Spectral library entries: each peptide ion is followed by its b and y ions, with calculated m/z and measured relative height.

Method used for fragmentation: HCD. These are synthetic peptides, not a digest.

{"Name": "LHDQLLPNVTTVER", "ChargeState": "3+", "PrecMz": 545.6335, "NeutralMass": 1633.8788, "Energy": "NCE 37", "mz": [175.119,251.150,304.162,304.164,366.177,403.230,458.248,494.236,504.278,605.325,607.320,704.394,720.404,761.405,818.437,915.489,931.500], "intensity": [34,36,9,9,20,21,7,68,60,100,92,42,46,5,46,69,12], "ion": ["y1","b2","y2","b5++","b3","y3","y8++","b4","y4","y5","b5","y6","b6","y13++","y7","y8","b8"]}

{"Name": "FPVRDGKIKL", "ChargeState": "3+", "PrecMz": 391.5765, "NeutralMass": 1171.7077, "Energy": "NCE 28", "mz": [132.102,245.128,260.197,279.702,337.216,373.281,415.266,464.801,513.327,521.314,558.397,615.325,800.441,829.525,913.525], "intensity": [3,1,12,9,2,3,2,17,100,2,1,5,2,1,2], "ion": ["y1","b2","y2","y5++","y6++","y3","y7++","y8++","y9++","b9++","y5","b5","b7","y7","b8"]}

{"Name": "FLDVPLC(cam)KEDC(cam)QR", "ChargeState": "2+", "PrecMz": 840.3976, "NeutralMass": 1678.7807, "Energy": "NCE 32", "mz": [175.119,261.160,376.187,463.208,603.274,652.808,835.373,1205.540,1419.635], "intensity": [16,22,69,12,70,19,12,100,11], "ion": ["y1","b2","b3","y3","y9++","y10++","y6","y9","y11"]}

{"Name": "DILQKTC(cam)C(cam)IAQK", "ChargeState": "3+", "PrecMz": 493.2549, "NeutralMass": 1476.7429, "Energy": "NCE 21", "mz": [147.113,229.118,342.202,346.208,459.293,504.752,568.781,619.323,625.323,681.865,880.402,1008.497], "intensity": [1,16,2,1,1,7,17,1,100,1,2,2], "ion": ["y1","b2","b3","y3","y4","y8++","y9++","y5","y10++","y11++","y7","y8"]}

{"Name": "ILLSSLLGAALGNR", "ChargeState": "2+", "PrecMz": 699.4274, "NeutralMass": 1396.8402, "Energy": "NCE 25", "mz": [175.119,227.175,289.162,340.259,346.183,427.292,459.267,514.324,530.305,586.343,601.342,627.408,658.363,740.492,771.447,797.513,884.531,939.587,971.563,1052.671,1058.595,1171.679], "intensity": [4,43,4,13,18,8,12,19,18,15,24,27,100,13,52,3,15,6,18,3,38,25], "ion": ["y1","b2","y2","b3","y3","b4","y4","b5","y5","y12++","y6","b6","y7","b7","y8","b8","y9","b10","y10","b11","y11","y12"]}